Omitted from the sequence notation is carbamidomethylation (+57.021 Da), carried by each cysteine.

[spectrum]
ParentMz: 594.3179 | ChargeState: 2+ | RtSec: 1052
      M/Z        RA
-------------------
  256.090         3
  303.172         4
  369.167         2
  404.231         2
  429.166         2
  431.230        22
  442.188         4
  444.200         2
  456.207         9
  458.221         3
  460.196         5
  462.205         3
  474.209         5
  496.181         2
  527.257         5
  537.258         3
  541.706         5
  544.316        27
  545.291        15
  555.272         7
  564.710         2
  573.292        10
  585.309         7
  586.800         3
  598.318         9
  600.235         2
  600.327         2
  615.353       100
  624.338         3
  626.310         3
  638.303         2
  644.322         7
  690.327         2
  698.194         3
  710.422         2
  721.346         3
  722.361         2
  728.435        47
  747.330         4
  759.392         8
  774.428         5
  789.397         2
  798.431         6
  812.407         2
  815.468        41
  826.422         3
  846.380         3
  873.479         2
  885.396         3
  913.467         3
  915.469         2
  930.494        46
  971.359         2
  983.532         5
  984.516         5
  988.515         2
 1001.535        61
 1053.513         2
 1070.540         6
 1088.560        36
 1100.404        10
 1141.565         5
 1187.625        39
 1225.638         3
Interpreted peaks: 303.172 (y2 +QR), 431.230 (y3 +Q), 544.316 (y4 +L), 615.353 (y5 +A), 728.435 (y6 +I), 815.468 (y7 +S), 930.494 (y8 +D), 1001.535 (y9 +A), 1088.560 (y10 +S), 460.196 (b5), 573.292 (b6 +I), 644.322 (b7 +A), 598.318 (y5-17), 798.431 (y7-17), 913.467 (y8-17), 983.532 (y9-18), 984.516 (y9-17), 1070.540 (y10-18), 442.188 (b5-18), 555.272 (b6-18), 626.310 (b7-18), 545.291 (a6), 585.309 (p-18^2), 1187.625 (p)
Suggested sequence: VSADSIALQQR [99%]
Modified residues: none; Theoretical neutral mass: 1186.6306 Da; Precursor error: -7.9 ppm; Bond coverage: 9 of 10; Protein match: HOOK N-terminal domain-containing protein (PDIGIT_LOCUS6951, A0A9W4UEJ9); Position in protein: 481-491; Organism: Periconia digitata; Precursor neutral mass: 1186.621 Da

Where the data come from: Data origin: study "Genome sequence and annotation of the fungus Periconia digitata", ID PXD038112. This sample is of Periconia digitata origin. Proteomic data were generated to support genome annotation of the fungus Periconia digitata, grown in several liquid media. Mycelium proteins were extracted sequentially with different buffers and analysed by LC-MS/MS. Sample details: strain: Y3 (CNCM I-4278); material: mycelium. Protein digestion was performed with trypsin. Source instrument: timsTOF Pro.